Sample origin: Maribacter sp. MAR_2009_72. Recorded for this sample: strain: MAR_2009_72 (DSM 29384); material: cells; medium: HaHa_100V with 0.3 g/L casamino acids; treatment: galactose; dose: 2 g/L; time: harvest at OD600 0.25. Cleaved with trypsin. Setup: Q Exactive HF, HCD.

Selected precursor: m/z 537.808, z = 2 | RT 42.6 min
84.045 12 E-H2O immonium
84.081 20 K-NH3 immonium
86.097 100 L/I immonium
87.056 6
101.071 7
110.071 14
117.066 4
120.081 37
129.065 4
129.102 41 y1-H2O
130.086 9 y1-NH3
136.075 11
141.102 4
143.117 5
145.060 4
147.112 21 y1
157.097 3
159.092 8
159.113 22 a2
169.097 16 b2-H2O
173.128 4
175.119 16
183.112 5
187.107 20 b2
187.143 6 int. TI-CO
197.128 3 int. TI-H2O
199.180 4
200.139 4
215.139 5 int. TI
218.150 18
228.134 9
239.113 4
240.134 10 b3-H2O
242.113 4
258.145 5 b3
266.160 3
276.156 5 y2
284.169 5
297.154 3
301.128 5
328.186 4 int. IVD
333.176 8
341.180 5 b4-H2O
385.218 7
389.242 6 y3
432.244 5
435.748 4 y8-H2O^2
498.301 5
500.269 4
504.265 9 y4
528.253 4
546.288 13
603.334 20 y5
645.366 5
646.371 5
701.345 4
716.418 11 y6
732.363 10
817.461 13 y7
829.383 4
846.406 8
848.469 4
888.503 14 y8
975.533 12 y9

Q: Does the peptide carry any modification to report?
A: Modifications to report: none.

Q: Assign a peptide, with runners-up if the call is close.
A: VSATIVDLEK
How sure: 99%
Lower-ranked matches: none

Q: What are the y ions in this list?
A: y1, y2, y3, y4, y5, y6, y7, y8 and y9.